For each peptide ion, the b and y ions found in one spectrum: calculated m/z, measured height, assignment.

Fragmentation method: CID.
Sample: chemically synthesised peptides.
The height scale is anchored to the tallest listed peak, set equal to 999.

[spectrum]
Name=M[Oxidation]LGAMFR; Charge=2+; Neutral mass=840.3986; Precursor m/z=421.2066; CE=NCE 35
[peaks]
175.119; 19 "y1",
261.127; 286 "b2",
291.147; 2 "y5++",
318.148; 53 "b3",
322.187; 126 "y2",
347.689; 4 "y6++",
389.185; 779 "b4",
453.228; 132 "y3",
520.226; 28 "b5",
524.265; 122 "y4",
581.286; 999 "y5",
667.294; 15 "b6",
694.370; 58 "y6"

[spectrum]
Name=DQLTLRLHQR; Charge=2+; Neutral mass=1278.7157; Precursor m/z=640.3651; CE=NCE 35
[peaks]
244.093; 42 "b2",
303.178; 401 "y2",
355.214; 3 "y5++",
357.177; 8 "b3",
364.208; 3 "b6++",
411.756; 9 "y6++",
440.236; 50 "y3",
458.225; 14 "b4",
462.280; 17 "y7++",
489.280; 20 "b8++",
518.822; 44 "y8++",
553.309; 97 "b9++",
553.320; 97 "y4",
571.309; 24 "b5",
582.852; 999 "y9++",
709.422; 13 "y5",
727.410; 29 "b6",
822.506; 10 "y6",
840.494; 19 "b7",
923.553; 7 "y7",
977.553; 233 "b8",
1036.637; 4 "y8",
1105.611; 197 "b9"

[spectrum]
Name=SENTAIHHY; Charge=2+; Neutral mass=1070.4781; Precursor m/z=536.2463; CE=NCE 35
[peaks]
182.081; 107 "y1",
217.082; 222 "b2",
285.145; 8 "y4++",
319.140; 240 "y2",
331.125; 46 "b3",
371.188; 35 "y6++",
377.180; 10 "b7++",
428.209; 999 "y7++",
432.173; 173 "b4",
445.709; 223 "b8++",
456.199; 451 "y3",
492.730; 49 "y8++",
503.210; 223 "b5",
569.283; 503 "y4",
616.294; 97 "b6",
640.320; 480 "y5",
741.368; 207 "y6",
753.353; 80 "b7",
855.411; 480 "y7",
890.411; 113 "b8"

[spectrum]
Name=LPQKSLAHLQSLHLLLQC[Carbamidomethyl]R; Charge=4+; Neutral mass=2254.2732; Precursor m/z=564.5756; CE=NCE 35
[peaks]
175.119; 5 "y1",
211.144; 37 "b2",
232.108; 8 "y3++",
234.152; 7 "b4++",
288.650; 19 "y4++",
292.508; 3 "b8+++",
330.203; 6 "b9+++",
334.211; 8 "b6++",
335.150; 32 "y2",
339.203; 15 "b3",
345.192; 22 "y5++",
351.539; 3 "y8+++",
369.729; 9 "b7++",
380.550; 10 "y9+++",
401.734; 120 "y6++",
401.900; 120 "b11+++",
423.236; 16 "y10+++",
438.259; 140 "b8++",
439.594; 17 "b12+++",
460.931; 56 "y11+++",
463.208; 296 "y3",
467.298; 27 "b4",
470.263; 69 "y7++",
494.801; 136 "b9++",
506.617; 101 "y12+++",
522.975; 833 "b14+++",
526.805; 56 "y8++",
530.296; 71 "y13+++",
570.321; 25 "y9++",
576.292; 600 "y4",
598.365; 116 "b16+++",
602.346; 51 "b11++",
634.351; 161 "y10++",
639.700; 311 "y16+++",
641.051; 83 "b17+++",
658.888; 197 "b12++",
667.414; 26 "b6",
682.386; 57 "y17+++",
689.376; 545 "y5",
690.893; 446 "y11++",
694.394; 17 "b18+++",
714.737; 413 "y18+++",
727.417; 999 "b13++",
738.451; 55 "b7",
759.422; 46 "y12++",
783.959; 228 "b14++",
794.941; 11 "y13++",
802.460; 141 "y6",
840.501; 78 "b15++",
851.483; 24 "y14++",
875.510; 22 "b8",
897.043; 28 "b16++",
939.519; 14 "y7",
959.046; 31 "y16++",
961.073; 11 "b17++",
988.594; 1 "b9",
1052.603; 1 "y8",
1116.652; 4 "b10",
1139.635; 5 "y9",
1316.769; 7 "b12"

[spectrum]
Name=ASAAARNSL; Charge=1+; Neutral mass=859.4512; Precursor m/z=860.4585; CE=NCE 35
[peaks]
301.151; 77 "b4",
333.177; 46 "y3",
372.188; 272 "b5",
489.278; 155 "y4",
528.289; 999 "b6",
560.315; 171 "y5",
631.352; 195 "y6",
642.332; 490 "b7",
702.389; 102 "y7",
729.364; 520 "b8",
789.421; 98 "y8"

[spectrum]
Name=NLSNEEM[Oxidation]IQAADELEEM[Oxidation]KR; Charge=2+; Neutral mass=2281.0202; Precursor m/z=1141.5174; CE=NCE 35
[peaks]
429.209; 10 "b4",
450.249; 141 "y3",
558.252; 99 "b5",
579.292; 139 "y4",
604.285; 21 "y10++",
668.314; 28 "y11++",
687.294; 57 "b6",
708.334; 181 "y5",
798.374; 75 "y13++",
821.419; 331 "y6",
834.330; 99 "b7",
862.895; 140 "y14++",
927.416; 84 "y15++",
947.414; 152 "b8",
950.461; 999 "y7",
984.438; 108 "y16++",
1027.954; 368 "y17++",
1054.462; 12 "b18++",
1065.488; 530 "y8",
1075.472; 166 "b9",
1084.496; 131 "y18++",
1146.510; 19 "b10",
1207.562; 664 "y10",
1217.547; 125 "b11",
1332.574; 259 "b12",
1335.621; 578 "y11",
1448.705; 237 "y12",
1461.616; 57 "b13",
1574.700; 40 "b14",
1595.740; 187 "y13",
1703.743; 64 "b15",
1724.783; 151 "y14",
1832.786; 39 "b16",
1853.826; 12 "y15",
1967.869; 28 "y16",
1979.821; 50 "b17"

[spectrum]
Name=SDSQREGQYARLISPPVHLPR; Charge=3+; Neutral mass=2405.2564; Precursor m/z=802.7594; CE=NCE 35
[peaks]
261.661; 5 "y4++",
272.172; 143 "y2",
290.098; 27 "b3",
311.195; 16 "y5++",
352.154; 23 "b6++",
359.722; 102 "y6++",
385.256; 56 "y3",
408.248; 198 "y7++",
418.157; 20 "b4",
444.694; 2 "b8++",
451.764; 62 "y8++",
508.306; 18 "y9++",
522.315; 127 "y4",
526.226; 16 "b9++",
561.744; 26 "b10++",
574.258; 135 "b5",
621.383; 77 "y5",
639.795; 281 "b11++",
642.899; 71 "y11++",
678.417; 155 "y12++",
696.337; 86 "b12++",
703.301; 248 "b6",
718.436; 358 "y6",
752.879; 127 "b13++",
759.949; 119 "y13++",
760.322; 219 "b7",
796.395; 17 "b14++",
815.489; 726 "y7",
823.978; 72 "y14++",
852.489; 954 "y15++",
888.381; 185 "b8",
893.448; 49 "b16++",
902.521; 839 "y8",
917.010; 784 "y16++",
942.982; 999 "b17++",
995.061; 38 "y17++",
1011.511; 569 "b18++",
1015.605; 426 "y9",
1051.444; 102 "b9",
1059.090; 117 "y18++",
1068.053; 640 "b19++",
1102.606; 27 "y19++",
1116.580; 192 "b20++",
1122.481; 76 "b10",
1128.689; 418 "y10",
1278.582; 10 "b11",
1355.827; 7 "y12",
1884.956; 3 "b17"

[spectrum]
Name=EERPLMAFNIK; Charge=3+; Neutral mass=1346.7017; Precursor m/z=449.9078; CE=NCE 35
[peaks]
147.113; 7 "y1",
208.100; 1 "b3++",
256.627; 1 "b4++",
259.092; 2 "b2",
260.197; 8 "y2",
261.158; 43 "y4++",
296.676; 327 "y5++",
313.169; 5 "b5++",
362.197; 285 "y6++",
374.240; 73 "y3",
378.689; 46 "b6++",
414.208; 34 "b7++",
415.194; 10 "b3",
487.742; 3 "b8++",
521.308; 432 "y4",
544.763; 3 "b9++",
545.315; 25 "y9++",
592.345; 999 "y5",
601.305; 8 "b10++",
625.330; 16 "b5",
723.386; 192 "y6",
756.371; 7 "b6",
827.408; 1 "b7",
836.470; 5 "y7",
1088.519; 1 "b9"

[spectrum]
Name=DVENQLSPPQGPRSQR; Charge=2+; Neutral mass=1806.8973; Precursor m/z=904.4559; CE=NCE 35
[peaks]
303.178; 7 "y2",
344.145; 5 "b3",
390.210; 15 "y3",
458.188; 10 "b4",
463.252; 5 "y8++",
511.778; 66 "y9++",
546.311; 10 "y4",
555.294; 34 "y10++",
586.247; 22 "b5",
611.836; 27 "y11++",
643.363; 21 "y5",
675.865; 34 "y12++",
699.331; 23 "b6",
700.385; 29 "y6",
709.855; 8 "b13++",
732.887; 376 "y13++",
753.371; 9 "b14++",
786.363; 20 "b7",
797.408; 85 "y14++",
817.400; 25 "b15++",
828.443; 9 "y7",
846.942; 999 "y15++",
883.416; 78 "b8",
925.496; 7 "y8",
980.468; 18 "b9",
1022.549; 65 "y9",
1108.527; 7 "b10",
1109.581; 26 "y10",
1165.548; 5 "b11",
1222.665; 8 "y11",
1262.601; 5 "b12",
1350.724; 4 "y12",
1418.702; 19 "b13",
1464.767; 1 "y13",
1505.734; 7 "b14",
1633.793; 53 "b15"